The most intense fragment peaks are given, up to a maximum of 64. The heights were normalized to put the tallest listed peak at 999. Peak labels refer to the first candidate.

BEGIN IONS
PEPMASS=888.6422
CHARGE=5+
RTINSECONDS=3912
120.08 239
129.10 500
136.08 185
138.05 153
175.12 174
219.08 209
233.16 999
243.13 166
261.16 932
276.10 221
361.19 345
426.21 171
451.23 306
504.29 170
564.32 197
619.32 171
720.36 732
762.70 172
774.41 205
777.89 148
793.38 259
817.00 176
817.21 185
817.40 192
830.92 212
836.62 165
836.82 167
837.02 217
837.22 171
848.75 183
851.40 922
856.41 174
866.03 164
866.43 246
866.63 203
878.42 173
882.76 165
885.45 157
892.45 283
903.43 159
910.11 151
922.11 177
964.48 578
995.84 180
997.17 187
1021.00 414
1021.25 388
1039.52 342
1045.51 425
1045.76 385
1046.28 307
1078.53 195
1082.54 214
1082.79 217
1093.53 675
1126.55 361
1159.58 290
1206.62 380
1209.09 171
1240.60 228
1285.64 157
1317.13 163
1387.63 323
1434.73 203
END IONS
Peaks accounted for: 504.29 y5, 619.32 y6 +D, 720.36 y7 +T, 851.40 y8 +M, 426.21 y8^2, 964.48 y9 +I, 1093.53 y10 +E, 1206.62 y11 +I, 1434.73 y13 +EV, 774.41 y14^2 +I, 836.62 y36^5, 866.03 y37^5 +F, 261.16 b2 +IF, 848.75 b21^3, 922.11 b23^3 +YG, 1045.51 b26^3 +KIE, 1078.53 b27^3 +V, 129.10 y1-H2O, 233.16 a2, 243.13 int. IE, 361.19 int. FVGG, 120.08 imm F, 136.08 imm Y, 836.82 y36^5 isotope, 837.02 y36^5 2nd isotope, 837.22 y36^5 3rd isotope
Putative peptide: IFVGGIKEDTEEHHLRDYFEQYGKIEVIEIMTDRGSGK
Probability correct: 90%
Alternative assignments: -
Modified residues: none
Monoisotopic mass: 4438.1904 Da
Explained intensity: 52%
Backbone bonds with an ion: 14 of 37
Neutral mass: 4438.175 Da

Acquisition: Origin (species): Homo sapiens. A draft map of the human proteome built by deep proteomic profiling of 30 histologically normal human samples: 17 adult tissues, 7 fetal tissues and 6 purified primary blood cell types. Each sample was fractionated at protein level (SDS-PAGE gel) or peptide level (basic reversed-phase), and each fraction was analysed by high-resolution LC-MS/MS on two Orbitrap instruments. Sample details: clinical group: histologically normal; time: fetal; material: ovary; extract: basic reversed-phase peptide fractionation; method: basic reversed-phase fractionation, LTQ Orbitrap Elite; fraction: 01. The sample was digested using trypsin. MS/MS fragmentation: HCD.